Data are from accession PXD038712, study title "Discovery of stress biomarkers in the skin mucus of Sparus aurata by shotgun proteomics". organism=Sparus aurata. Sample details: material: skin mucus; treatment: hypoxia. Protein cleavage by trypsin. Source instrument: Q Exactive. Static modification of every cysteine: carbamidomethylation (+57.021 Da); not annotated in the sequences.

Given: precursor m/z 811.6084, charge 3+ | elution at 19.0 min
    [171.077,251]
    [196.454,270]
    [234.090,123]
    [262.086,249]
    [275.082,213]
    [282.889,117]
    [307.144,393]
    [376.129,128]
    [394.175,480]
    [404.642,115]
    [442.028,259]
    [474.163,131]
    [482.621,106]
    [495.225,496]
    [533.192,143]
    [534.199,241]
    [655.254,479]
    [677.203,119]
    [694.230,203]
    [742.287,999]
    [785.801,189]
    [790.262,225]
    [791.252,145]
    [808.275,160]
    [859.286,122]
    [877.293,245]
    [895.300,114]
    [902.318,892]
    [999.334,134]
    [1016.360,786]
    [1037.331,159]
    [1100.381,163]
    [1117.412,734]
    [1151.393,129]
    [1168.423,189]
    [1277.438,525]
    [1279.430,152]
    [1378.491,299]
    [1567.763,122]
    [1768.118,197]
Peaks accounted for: 234.090 (TC-CO internal), 262.086 (TC internal), 275.082 (CN internal), 307.144 (y2), 376.129 (TCN internal), 394.175 (y3), 495.225 (y4), 534.199 (b5), 655.254 (y5), 677.203 (b6-NH3), 694.230 (b6), 742.287 (y6), 790.262 (b8-H2O), 791.252 (b8-NH3), 808.275 (b8), 877.293 (b9-H2O), 895.300 (b9), 902.318 (y7), 999.334 (y8-NH3), 1016.360 (y8), 1037.331 (b10-H2O), 1100.381 (y9-NH3), 1117.412 (y9), 1277.438 (y10), 1378.491 (y11)
Call: TGTCNCGGSCTCTNCSCTSCK - 0.99
PTMs: only the fixed ones | Elemental formula: C84H141N31O39S7 | Calculated mass: 2431.8048 Da | Precursor mass error: -0.6 ppm | Backbone bonds with an ion: 14 of 20 | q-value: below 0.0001 | Protein match: Metallothionein A (mta, P52727) | Protein positions: 9-29 | Observed mass: 2431.803 Da | Order not fixed by the main ion series: T1-N5, C20-K21